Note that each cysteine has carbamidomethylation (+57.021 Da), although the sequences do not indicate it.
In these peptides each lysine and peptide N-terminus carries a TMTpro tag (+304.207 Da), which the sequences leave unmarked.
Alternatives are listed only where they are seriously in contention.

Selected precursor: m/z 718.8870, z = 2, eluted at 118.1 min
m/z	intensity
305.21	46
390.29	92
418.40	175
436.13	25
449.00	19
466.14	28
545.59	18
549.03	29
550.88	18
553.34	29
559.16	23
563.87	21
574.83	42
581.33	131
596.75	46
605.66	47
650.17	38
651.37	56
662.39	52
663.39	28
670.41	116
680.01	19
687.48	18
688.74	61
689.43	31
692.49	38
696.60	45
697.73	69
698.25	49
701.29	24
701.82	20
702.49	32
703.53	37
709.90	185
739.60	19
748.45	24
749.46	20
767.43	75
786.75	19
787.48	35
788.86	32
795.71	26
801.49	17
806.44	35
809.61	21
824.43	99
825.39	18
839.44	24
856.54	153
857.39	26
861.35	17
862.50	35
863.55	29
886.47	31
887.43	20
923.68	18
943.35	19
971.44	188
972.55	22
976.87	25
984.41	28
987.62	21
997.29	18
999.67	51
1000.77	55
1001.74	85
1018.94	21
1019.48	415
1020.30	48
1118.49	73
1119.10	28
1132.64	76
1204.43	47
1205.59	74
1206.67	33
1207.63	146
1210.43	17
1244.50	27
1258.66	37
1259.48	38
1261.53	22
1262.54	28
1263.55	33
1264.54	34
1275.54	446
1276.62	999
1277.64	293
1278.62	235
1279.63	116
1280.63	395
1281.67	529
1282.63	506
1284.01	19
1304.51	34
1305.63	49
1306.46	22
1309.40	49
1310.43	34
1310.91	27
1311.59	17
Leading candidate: LYWGFFSGR, probability 99%
Molecular formula: C65[13C]7H98N14[15N]2O15
Error: +1.5 ppm
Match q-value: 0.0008
From protein: Beta-1,3-galactosyltransferase 6 (B3galt6, Q91Z92)
Position in protein: 177-185
Species: Mus musculus
Order not fixed by the main ion series: none
Peak assignments:
| m/z | ion |
|---|---|
| 390.29 | a1 |
| 418.40 | b1 |
| 466.14 | y4 |
| 553.34 | a2 |
| 581.33 | b2 |
| 670.41 | y6 |
| 709.90 | parent-H2O²⁺ |
| 767.43 | b3 |
| 806.44 | b4-H2O |
| 824.43 | b4 |
| 825.39 | b4 M+1 |
| 839.44 | y7-NH3 |
| 856.54 | y7 |
| 857.39 | y7 M+1 |
| 971.44 | b5 |
| 972.55 | b5 M+1 |
| 1019.48 | y8 |
| 1020.30 | y8 M+1 |
| 1118.49 | b6 |
| 1205.59 | b7 |
| 1206.67 | b7 M+1 |
| 1262.54 | b8 |

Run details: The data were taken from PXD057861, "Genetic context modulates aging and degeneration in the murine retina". Source species: Mus musculus. Half retinas extracted in methanol:acetonitrile:water, protein pellets resolubilized, reduced, alkylated, trypsin digested, C18 cleaned, TMTpro 16-plex labelled with pooled carrier; nanoLC 180 min on Orbitrap Eclipse with FAIMS, SPS MS3 real-time search, positive mode. Experimental condition: material: retina; mixed conditions: nine mouse strains at 4, 12 and 18 months, both sexes, plus pooled carrier channel. For digestion, trypsin was used. Fragmentation: CID; instrument: Orbitrap Eclipse. Low-resolution MS/MS; allow 0.5 m/z on fragment masses.